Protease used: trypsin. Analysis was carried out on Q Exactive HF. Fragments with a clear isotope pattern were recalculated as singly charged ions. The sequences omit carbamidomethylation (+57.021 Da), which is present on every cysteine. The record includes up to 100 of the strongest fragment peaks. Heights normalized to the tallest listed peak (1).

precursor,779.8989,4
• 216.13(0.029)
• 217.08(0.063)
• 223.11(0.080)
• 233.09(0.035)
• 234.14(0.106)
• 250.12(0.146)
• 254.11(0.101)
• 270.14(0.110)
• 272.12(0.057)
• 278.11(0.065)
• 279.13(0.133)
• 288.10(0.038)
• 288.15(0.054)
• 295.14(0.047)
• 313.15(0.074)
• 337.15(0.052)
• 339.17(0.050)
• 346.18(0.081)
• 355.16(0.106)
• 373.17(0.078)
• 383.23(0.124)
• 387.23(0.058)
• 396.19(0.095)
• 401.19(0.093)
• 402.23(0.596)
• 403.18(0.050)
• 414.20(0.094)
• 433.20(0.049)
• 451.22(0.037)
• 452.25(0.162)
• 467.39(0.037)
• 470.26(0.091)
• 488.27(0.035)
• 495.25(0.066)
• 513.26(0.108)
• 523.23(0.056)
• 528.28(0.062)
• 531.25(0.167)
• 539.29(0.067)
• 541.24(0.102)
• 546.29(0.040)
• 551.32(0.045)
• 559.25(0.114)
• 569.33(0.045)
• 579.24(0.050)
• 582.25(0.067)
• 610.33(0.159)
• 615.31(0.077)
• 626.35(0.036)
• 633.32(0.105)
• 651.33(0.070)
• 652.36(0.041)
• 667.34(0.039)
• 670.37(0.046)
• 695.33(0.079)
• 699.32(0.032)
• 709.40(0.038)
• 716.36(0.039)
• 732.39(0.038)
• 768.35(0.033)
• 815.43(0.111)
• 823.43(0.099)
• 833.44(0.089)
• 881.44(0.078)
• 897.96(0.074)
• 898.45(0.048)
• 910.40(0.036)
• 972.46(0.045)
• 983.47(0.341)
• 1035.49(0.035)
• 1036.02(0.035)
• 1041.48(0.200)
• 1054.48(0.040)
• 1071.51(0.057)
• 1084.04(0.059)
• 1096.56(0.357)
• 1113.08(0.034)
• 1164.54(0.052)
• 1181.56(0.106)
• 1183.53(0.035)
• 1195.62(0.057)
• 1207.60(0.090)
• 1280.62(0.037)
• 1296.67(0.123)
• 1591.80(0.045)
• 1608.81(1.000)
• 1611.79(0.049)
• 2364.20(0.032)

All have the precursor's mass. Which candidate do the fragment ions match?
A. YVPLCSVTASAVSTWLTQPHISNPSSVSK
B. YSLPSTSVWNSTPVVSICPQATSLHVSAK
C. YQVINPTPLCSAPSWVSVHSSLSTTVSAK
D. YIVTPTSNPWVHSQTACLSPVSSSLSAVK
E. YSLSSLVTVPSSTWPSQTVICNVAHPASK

Pick E, YSLSSLVTVPSSTWPSQTVICNVAHPASK.

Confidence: confident, 98%
Matched peaks: 216.13 -> y(2)-H2O | 223.11 -> a(2) | 233.09 -> b(2)-H2O | 234.14 -> y(2) | 254.11 -> internal PSS-H2O | 272.12 -> internal PSS | 288.15 -> y(3)-NH3 | 295.14 -> internal PSQ-H2O | 313.15 -> internal PSQ | 346.18 -> b(3)-H2O | 387.23 -> internal SSLV | 402.23 -> y(4) | 414.20 -> internal PSQT | 433.20 -> b(4)-H2O | 451.22 -> b(4) | 539.29 -> y(5) | 559.25 -> internal PSSTW | 610.33 -> y(6) | 626.35 -> internal PSQTVI | 633.32 -> b(6)-H2O | 651.33 -> b(6) | 709.40 -> y(7) | 732.39 -> b(7)-H2O | 823.43 -> y(8) | 833.44 -> b(8)-H2O | 897.96 -> y(16)²⁺ | 983.47 -> y(9) | 1035.49 -> y(19)²⁺ | 1084.04 -> y(20)²⁺ | 1096.56 -> y(10) | 1195.62 -> y(11) | 1296.67 -> y(12) | 1591.80 -> y(15)-NH3 | 1608.81 -> y(15)